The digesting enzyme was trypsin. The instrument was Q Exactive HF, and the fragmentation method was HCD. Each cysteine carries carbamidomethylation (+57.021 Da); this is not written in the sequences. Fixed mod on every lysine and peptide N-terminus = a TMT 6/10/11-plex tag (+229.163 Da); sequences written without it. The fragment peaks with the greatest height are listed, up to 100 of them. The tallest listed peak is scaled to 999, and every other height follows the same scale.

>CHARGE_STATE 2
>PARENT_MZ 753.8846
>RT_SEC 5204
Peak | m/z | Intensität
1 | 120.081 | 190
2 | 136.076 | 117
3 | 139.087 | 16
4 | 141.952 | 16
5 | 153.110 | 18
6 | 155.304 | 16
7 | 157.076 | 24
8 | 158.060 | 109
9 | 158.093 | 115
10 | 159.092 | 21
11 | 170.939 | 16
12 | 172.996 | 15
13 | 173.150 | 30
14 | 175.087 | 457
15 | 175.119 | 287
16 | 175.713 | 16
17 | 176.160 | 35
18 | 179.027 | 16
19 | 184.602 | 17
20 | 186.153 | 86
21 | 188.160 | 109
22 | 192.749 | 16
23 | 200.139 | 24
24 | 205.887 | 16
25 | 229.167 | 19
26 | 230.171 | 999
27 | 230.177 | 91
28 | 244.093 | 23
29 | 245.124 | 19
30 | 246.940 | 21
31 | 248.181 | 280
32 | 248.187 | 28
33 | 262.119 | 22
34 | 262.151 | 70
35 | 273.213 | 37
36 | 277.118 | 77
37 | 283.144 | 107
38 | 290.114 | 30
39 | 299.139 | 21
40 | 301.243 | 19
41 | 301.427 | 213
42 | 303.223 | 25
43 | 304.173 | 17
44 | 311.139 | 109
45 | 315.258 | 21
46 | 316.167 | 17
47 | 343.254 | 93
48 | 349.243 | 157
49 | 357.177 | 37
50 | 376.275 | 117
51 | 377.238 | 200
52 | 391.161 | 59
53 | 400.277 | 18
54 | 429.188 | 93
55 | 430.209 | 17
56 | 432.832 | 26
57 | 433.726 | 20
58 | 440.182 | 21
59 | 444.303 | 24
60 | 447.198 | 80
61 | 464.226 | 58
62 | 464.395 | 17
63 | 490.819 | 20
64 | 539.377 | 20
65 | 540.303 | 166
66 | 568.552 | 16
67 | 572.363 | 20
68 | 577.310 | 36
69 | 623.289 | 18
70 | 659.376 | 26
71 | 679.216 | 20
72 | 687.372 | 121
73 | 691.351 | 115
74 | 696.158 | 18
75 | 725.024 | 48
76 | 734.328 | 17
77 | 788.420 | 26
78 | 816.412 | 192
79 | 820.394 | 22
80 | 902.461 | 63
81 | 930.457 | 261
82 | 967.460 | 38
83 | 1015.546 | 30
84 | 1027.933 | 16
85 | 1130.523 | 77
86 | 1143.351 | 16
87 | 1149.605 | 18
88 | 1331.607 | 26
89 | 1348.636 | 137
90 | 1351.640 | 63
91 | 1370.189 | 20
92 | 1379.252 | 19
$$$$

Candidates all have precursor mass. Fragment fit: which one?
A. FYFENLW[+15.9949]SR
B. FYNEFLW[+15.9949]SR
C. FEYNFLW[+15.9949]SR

A, sequence FYFENLW[+15.9949]SR. Series b and y, matched ions: 13 for A, 9 for B and 7 for C.

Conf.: 90%
Peak labels:
175.12	y1
262.15	y2
464.23	y3
577.31	y4
691.35	y5
820.39	y6
967.46	y7
1130.52	y8
377.24	b1
540.30	b2
687.37	b3
816.41	b4
930.46	b5
158.09	y1-NH3
245.12	y2-NH3
447.20	y3-NH3
349.24	a1
659.38	a3
788.42	a4
902.46	a5
357.18	internal ENL
391.16	internal FEN
430.21	internal NLW[+15.9949]
440.18	internal YFE
120.08	imm F
136.08	imm Y
159.09	imm W
230.17	cleaved tag